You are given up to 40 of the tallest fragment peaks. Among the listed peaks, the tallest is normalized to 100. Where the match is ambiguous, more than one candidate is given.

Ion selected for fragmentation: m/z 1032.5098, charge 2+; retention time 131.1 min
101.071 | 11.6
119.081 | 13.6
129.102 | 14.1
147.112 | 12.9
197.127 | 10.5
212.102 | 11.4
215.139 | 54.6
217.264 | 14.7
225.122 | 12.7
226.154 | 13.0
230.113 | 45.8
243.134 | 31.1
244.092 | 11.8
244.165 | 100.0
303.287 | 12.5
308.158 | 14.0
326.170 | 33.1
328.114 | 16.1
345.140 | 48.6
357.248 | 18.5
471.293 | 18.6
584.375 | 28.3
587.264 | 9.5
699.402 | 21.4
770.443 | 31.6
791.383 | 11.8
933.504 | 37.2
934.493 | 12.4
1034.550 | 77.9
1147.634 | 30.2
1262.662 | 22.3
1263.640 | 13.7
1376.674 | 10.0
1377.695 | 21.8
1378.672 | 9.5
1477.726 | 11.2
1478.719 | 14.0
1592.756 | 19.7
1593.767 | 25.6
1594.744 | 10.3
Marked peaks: y2 244.165, y9 1034.550, a2 215.139, internal-TQD 345.140, internal-TQ 230.113, y8 933.504, b3-H2O 326.170, y7 770.443, b2 243.134, y10 1147.634, y5 584.375, y11 1262.662, y6 699.402, y4 471.293, y3 357.248, y1-H2O 129.102, y2-H2O 226.154, y1 147.112, b2-H2O 225.122, internal-QD 244.092, imm(Q) 101.071, internal-TQ-H2O 212.102, b5 587.264
Hits: {"EITQDTNDITYADLNLPK": "99%"}
Explained intensity: 74% | Bond coverage: 13 of 17 | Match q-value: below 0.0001 | Protein: Tyrosine-protein phosphatase non-receptor type substrate 1 (SIRPA, P78324) | Taxon: Homo sapiens | Neutral mass: 2063.005 Da | Residues the ladder does not order: E1-I2, T3-D5, T6-N7

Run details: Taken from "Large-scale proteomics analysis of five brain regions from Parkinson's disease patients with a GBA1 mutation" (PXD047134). Sample organism: Homo sapiens. Recorded for this sample: material: brain tissue; clinical group: control. Enzyme used for proteolysis: trypsin. These are HCD spectra acquired on Q Exactive HF.